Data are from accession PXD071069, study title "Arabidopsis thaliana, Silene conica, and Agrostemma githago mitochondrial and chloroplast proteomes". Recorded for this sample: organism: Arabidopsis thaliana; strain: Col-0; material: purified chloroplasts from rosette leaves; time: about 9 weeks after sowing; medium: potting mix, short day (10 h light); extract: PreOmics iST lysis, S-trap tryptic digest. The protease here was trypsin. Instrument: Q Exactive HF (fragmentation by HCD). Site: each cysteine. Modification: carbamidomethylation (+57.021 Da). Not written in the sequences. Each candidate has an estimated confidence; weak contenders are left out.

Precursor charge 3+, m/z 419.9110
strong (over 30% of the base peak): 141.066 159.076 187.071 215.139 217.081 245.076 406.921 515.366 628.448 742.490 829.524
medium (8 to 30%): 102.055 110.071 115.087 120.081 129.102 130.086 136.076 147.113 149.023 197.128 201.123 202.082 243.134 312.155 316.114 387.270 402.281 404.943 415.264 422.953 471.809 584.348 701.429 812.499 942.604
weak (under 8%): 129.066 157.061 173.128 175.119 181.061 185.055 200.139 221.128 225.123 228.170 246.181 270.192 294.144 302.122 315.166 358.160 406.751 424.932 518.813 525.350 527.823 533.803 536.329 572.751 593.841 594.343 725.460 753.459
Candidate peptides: {"ADEIRNISIVK": "near certain"}
Mods: none | Molecular formula: C54H96N16O18 | Calculated mass: 1256.7089 Da | Bonds covered: 6 of 10 | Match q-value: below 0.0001 | Precursor neutral mass: 1256.711 Da | Order not shown by the fragments: R5-I9
Ions assigned:
* 102.055 = imm. E
* 129.102 = y1-H2O
* 130.086 = y1-NH3
* 147.113 = y1
* 159.076 = a2
* 187.071 = b2
* 215.139 = y4-NH3^2
* 228.170 = y2-H2O
* 246.181 = y2
* 315.166 = int. NIS
* 316.114 = b3
* 358.160 = int. DEI
* 406.751 = y7-NH3^2
* 415.264 = y7^2
* 471.809 = y8^2
* 536.329 = y9^2
* 593.841 = y10^2
* 594.343 = y10^2 iso1
* 812.499 = y7-NH3
* 829.524 = y7
* 942.604 = y8